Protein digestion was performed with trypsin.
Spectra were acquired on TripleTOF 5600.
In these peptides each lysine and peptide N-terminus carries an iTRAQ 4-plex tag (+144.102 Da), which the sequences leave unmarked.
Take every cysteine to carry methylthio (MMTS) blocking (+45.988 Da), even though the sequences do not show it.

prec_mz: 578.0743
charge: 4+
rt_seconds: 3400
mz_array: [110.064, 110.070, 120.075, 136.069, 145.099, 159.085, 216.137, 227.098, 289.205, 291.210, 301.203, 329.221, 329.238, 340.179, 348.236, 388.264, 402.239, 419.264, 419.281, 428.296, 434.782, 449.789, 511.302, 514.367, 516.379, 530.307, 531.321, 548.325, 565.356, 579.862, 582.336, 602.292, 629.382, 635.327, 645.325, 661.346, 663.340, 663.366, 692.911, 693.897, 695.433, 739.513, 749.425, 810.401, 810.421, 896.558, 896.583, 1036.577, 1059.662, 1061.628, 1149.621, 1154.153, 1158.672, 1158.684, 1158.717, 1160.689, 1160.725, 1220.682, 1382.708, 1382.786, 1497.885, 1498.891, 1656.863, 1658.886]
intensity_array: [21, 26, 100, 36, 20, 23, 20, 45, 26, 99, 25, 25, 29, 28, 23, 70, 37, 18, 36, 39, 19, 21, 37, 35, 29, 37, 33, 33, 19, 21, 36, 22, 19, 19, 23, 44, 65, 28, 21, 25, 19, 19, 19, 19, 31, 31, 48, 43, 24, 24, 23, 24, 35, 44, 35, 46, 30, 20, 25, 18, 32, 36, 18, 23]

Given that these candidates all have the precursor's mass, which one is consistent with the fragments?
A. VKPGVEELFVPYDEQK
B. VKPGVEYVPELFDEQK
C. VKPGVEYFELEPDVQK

B fits best.

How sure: high
Ion assignments: 291.210 (y1), 402.239 (y2-NH3), 419.281 (y2), 449.789 (b6^2), 516.379 (b2), 530.307 (y3-H2O), 531.321 (b7^2), 548.325 (y3), 602.292 (internal PELFD), 629.382 (b9^2), 645.325 (y4-H2O), 663.340 (y4), 693.897 (b10^2), 810.421 (y5), 1061.628 (b7), 1149.621 (y8), 1160.689 (b8)